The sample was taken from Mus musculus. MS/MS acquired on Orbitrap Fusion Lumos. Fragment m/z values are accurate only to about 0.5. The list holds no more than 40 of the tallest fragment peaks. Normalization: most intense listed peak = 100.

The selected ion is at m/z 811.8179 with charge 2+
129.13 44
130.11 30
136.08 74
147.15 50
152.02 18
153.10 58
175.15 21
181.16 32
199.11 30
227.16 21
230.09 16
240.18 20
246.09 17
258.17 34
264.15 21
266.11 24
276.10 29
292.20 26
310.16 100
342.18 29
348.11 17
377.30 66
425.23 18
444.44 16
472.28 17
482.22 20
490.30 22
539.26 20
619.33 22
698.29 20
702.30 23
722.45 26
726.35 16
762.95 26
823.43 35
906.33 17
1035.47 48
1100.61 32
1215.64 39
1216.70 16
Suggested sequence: T[Phospho]PEDGGYTCEITEK (confidence 99%)
Chemical formula: C64H100N15O30PS
Precursor error: -0.4 ppm
Matched intensity: 64%
Cleavages seen: 9 of 13
Protein: Microtubule-associated protein 1B (Map1b, P14873)
Taxon: Mus musculus
Order taken from the database: T1-E3, G5-Y7
Annotated peaks: 147.15 -> y1 | 276.10 -> y2 | 377.30 -> y3 | 490.30 -> y4 | 619.33 -> y5 | 722.45 -> y6 | 823.43 -> y7 | 1100.61 -> y10 | 1215.64 -> y11 | 129.13 -> y1-H2O | 472.28 -> y4-H2O | 181.16 -> b2-H3PO4 | 310.16 -> b3-H3PO4 | 425.23 -> b4-H3PO4 | 482.22 -> b5-H3PO4 | 539.26 -> b6-H3PO4 | 702.30 -> b7-H3PO4 | 906.33 -> b9-H3PO4 | 1035.47 -> b10-H3PO4 | 762.95 -> precursor-H3PO4^2 | 136.08 -> imm Y | 1216.70 -> y11 iso1